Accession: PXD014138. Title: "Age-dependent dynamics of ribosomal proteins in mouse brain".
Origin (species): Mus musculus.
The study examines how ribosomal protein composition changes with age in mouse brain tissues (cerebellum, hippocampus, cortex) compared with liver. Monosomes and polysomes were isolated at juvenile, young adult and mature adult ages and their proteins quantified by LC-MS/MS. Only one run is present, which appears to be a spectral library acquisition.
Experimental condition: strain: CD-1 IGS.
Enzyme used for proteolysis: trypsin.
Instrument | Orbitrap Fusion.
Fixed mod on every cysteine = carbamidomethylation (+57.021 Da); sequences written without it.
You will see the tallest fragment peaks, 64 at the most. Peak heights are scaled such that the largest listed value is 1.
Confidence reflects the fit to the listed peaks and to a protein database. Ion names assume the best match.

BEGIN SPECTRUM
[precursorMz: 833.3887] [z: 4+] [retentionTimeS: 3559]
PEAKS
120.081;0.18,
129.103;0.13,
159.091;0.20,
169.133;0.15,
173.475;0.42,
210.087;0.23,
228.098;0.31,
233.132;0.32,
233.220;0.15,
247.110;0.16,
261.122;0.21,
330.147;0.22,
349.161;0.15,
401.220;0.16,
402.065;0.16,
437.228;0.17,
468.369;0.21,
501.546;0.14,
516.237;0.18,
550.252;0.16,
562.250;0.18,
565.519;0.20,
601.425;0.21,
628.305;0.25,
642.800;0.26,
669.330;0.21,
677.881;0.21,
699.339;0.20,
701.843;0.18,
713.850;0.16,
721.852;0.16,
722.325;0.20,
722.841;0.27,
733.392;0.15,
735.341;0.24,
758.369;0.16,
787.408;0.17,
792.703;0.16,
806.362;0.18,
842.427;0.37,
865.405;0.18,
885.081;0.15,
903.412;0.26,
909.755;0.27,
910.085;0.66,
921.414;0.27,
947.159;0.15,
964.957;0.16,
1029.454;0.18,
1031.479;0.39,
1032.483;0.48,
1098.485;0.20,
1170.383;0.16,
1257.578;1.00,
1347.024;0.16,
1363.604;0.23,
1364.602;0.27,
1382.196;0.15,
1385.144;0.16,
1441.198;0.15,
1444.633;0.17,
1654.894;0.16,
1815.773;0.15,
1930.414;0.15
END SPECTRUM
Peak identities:
401.22: y3 +PER
1031.48: y8
516.24: y8^2+
1257.58: y10 +PE
722.33: y11^2+ +W
903.41: y14^2+ +PQH
1029.45: y16^2+ +HD
1363.60: y22^2+
228.10: b3-H2O
628.31: b12-H2O^2+
669.33: internal PSYALH
120.08: imm(F)
159.09: imm(W)
1032.48: y8 M+1
Peptide: GSTVM(+15.99)IPSYALHHDPQHWPEPEEFQPER
ID confidence: high
Other possibilities: nothing close
Modified residues: oxidation on M5
Chemical formula: C149H212N40O46S
Calculated monoisotopic mass: 3329.5200 Da
Precursor error: +1.7 ppm
Intensity explained: 29%
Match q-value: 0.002
Protein: Cytochrome P450 3A41 (Cyp3a41a, Q9JMA7)
Position in protein: 392-419
Organism: Mus musculus
Precursor neutral mass: 3329.526 Da
Residues whose order the peaks leave open: G1-I6, P7-H12, H13-D14, P15-H17, P19-E20, P21-Q25, P26-R28